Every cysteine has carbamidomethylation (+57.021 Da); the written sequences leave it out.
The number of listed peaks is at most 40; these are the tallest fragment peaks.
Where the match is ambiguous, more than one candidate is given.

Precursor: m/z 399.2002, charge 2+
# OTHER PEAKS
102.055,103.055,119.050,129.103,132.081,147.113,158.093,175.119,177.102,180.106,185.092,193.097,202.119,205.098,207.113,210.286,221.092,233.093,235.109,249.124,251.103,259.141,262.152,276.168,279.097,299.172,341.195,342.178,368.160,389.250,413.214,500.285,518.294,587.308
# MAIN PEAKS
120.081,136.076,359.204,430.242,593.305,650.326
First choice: FGYAPSR [0.99]
Elemental formula: C37H52N10O10
Intensity explained: 84%
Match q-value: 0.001
Source protein: Spore coat peptide assembly protein CotJB 2 (cotJB2, Q181Y6)
Measured neutral mass: 796.386 Da
Stretches of unproven order: none
Annotated peaks:
175.119 → y1
262.152 → y2
359.204 → y3
430.242 → y4
593.305 → y5
650.326 → y6
205.098 → b2
368.160 → b3
158.093 → y1-NH3
341.195 → y3-H2O
342.178 → y3-NH3
413.214 → y4-NH3
207.113 → y4-NH3²⁺
177.102 → a2
185.092 → internal PS
193.097 → internal GY-CO
221.092 → internal GY
235.109 → internal YA
120.081 → immonium F
136.076 → immonium Y

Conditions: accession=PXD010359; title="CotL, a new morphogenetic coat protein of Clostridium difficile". Sample source (organism): Clostridioides difficile 630. Sample details: strain: 630; material: spores; extract: total spore proteins, urea 8 M. Peptides were generated by digestion with trypsin. Measured on Q Exactive HF (HCD).